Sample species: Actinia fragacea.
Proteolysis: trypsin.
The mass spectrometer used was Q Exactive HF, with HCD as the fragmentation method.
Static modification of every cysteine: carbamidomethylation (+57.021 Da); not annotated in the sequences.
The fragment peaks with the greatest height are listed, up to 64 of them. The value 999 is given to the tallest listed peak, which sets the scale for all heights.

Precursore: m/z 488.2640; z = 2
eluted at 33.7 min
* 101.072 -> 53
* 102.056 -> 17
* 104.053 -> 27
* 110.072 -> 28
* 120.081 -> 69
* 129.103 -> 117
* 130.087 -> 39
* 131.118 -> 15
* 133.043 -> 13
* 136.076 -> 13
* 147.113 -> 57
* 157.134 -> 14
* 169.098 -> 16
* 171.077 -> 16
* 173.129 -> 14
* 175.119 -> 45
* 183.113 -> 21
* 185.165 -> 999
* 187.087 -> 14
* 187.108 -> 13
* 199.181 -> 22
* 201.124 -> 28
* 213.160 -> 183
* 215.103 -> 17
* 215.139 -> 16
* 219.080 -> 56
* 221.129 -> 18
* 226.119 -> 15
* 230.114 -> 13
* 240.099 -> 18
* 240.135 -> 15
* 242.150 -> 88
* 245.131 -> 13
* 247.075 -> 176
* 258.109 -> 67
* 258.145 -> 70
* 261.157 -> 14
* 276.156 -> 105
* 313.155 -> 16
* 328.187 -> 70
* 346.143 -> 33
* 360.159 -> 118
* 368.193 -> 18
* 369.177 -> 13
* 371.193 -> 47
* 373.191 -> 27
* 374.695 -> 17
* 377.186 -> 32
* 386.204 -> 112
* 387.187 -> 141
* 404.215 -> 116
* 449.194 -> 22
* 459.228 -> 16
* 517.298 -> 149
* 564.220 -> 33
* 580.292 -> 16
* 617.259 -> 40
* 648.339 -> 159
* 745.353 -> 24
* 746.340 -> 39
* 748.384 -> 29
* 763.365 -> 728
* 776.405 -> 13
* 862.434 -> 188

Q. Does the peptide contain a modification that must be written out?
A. No modification to report.

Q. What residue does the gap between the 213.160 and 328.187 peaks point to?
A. Subtraction gives 115.027, which matches the residue mass of aspartate (D) (115.027).

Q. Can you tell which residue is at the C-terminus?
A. Lysine (K)

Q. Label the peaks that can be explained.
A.
- 147.11: y(1) +K
- 276.16: y(2) +E
- 404.22: y(3) +Q
- 517.30: y(4) +L
- 648.34: y(5) +M
- 763.37: y(6) +D
- 862.43: y(7) +V
- 213.16: b(2) +LV
- 328.19: b(3) +D
- 459.23: b(4) +M
- 129.10: y(1)-H2O
- 130.09: y(1)-NH3
- 258.15: y(2)-H2O
- 386.20: y(3)-H2O
- 387.19: y(3)-NH3
- 745.35: y(6)-H2O
- 746.34: y(6)-NH3
- 185.17: a(2)
- 187.11: internal-VD-CO
- 215.10: internal-VD
- 219.08: internal-DM-CO
- 230.11: internal-QE-CO
- 240.10: internal-QE-H2O
- 242.15: internal-LQ
- 245.13: internal-ML
- 247.08: internal-DM
- 258.11: internal-QE
- 346.14: internal-VDM
- 360.16: internal-DML
- 371.19: internal-LQE
- 373.19: internal-MLQ
- 101.07: imm Q
- 102.06: imm E
- 104.05: imm M

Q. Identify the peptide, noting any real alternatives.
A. LVDMLQEK, probability 0.99

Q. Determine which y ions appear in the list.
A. y1, y2, y3, y4, y5, y6 and y7.

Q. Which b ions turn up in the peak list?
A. b2, b3 and b4.

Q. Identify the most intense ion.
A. The signal at m/z 185.165 is annotated a(2): the first 2 residues (LV), charge 1+, minus CO.

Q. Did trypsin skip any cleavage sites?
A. Zero.